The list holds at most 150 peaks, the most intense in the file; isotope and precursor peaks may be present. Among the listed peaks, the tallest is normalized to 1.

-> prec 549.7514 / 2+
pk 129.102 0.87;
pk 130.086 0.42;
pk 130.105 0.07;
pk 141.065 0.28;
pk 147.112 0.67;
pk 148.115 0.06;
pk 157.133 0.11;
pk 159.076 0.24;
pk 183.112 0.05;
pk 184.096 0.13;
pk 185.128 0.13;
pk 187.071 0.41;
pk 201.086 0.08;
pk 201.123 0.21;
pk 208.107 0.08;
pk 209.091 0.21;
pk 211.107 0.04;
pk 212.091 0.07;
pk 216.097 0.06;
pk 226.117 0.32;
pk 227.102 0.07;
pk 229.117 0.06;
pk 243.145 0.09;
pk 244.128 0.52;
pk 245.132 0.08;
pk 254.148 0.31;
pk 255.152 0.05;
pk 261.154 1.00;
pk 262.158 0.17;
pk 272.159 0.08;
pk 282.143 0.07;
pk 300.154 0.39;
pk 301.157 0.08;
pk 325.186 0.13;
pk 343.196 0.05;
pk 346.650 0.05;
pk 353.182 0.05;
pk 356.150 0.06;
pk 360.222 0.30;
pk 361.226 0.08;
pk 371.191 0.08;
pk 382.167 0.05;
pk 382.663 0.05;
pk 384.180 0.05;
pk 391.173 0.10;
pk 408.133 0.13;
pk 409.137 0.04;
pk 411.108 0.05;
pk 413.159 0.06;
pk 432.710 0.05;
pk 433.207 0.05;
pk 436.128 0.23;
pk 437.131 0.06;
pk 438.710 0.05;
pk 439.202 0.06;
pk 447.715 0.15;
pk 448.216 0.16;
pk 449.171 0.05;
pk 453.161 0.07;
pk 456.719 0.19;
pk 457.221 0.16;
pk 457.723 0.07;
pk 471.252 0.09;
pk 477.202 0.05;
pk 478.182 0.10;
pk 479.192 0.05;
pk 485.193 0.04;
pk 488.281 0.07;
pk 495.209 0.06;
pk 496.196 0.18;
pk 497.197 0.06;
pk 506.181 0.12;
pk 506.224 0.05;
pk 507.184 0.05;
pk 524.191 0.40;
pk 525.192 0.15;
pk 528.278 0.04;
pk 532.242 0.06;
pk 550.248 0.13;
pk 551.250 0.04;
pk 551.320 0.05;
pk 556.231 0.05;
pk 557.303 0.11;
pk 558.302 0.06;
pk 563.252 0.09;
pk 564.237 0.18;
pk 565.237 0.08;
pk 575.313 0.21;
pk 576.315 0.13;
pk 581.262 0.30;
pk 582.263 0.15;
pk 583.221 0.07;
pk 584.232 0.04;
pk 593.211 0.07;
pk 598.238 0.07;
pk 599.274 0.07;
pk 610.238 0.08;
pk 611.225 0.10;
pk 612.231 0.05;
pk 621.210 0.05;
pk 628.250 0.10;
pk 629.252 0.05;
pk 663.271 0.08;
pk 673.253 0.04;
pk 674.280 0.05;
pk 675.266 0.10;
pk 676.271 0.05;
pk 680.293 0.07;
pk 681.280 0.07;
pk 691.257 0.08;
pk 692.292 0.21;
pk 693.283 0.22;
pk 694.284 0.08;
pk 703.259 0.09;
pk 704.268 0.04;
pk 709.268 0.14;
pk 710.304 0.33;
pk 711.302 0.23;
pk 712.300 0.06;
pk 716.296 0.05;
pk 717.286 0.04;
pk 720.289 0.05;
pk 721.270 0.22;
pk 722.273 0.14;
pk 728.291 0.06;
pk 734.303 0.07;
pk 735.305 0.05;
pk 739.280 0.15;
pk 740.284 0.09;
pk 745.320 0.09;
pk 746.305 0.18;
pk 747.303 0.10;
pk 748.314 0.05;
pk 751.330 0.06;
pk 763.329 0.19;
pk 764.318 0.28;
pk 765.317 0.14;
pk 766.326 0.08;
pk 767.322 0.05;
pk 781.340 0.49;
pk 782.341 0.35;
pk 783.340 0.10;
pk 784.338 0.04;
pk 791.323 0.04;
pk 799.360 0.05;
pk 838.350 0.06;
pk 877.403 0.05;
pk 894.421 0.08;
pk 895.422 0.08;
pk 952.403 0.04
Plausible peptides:
* ADIAESQVNK with an aluminium ion in place of three protons (+23.958 Da); the site is not settled (confidence 90%)
Precursor neutral mass: 1097.488 Da
Fragment matches: y1-H2O (129.102), y1-NH3 (130.086), y1-H2O isotope (130.105), y1 (147.112), y1 isotope (148.115), IA-CO internal (157.133), a2 (159.076), IA internal (185.128), b2 (187.071), DI-CO internal (201.123), SQ internal (216.097), DI internal (229.117), y2-H2O (243.145), y2-NH3 (244.128), y2-NH3 isotope (245.132), y2 (261.154), y2 isotope (262.158), a3 (272.159), b3-H2O (282.143), b3 (300.154), b3 isotope (301.157), y3-NH3 (343.196), b4-H2O (353.182), y6-NH3 2+ (356.150), y3 (360.222), y3 isotope (361.226), b4 (371.191), y7-H2O 2+ (391.173), y8-H2O 2+ (447.715), y8-H2O 2+ isotope (448.216), y8 2+ (456.719), y8 2+ isotope (457.221), y8 2+ 2nd isotope (457.723), y4-NH3 (471.252), y4 (488.281), a5 (496.196), a5 isotope (497.197), b5-H2O (506.181), b5-H2O isotope (507.184), b5 (524.191), b5 isotope (525.192), y5-H2O (557.303), y5-H2O isotope (558.302), y5 (575.313), y5 isotope (576.315), b6-H2O (593.211), b6 (611.225), b6 isotope (612.231), y6-H2O (710.304), y6-H2O isotope (711.302), y6-H2O 2nd isotope (712.300), b7-H2O (721.270), b7-H2O isotope (722.273), b7 (739.280), b7 isotope (740.284), y7-H2O (781.340), y7-H2O isotope (782.341), y7-H2O 2nd isotope (783.340), y7-H2O 3rd isotope (784.338), b8 (838.350), y8-H2O (894.421), y8-H2O isotope (895.422)

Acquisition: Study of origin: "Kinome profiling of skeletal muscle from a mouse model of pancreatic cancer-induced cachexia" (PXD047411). Material from Mus musculus was analysed. Recorded for this sample: strain: C57BL/6J; material: quadriceps muscle; extract: multiplexed kinase inhibitor bead enrichment. The protein sample was treated with trypsin for digestion. Spectra were recorded on Q Exactive HF using HCD fragmentation.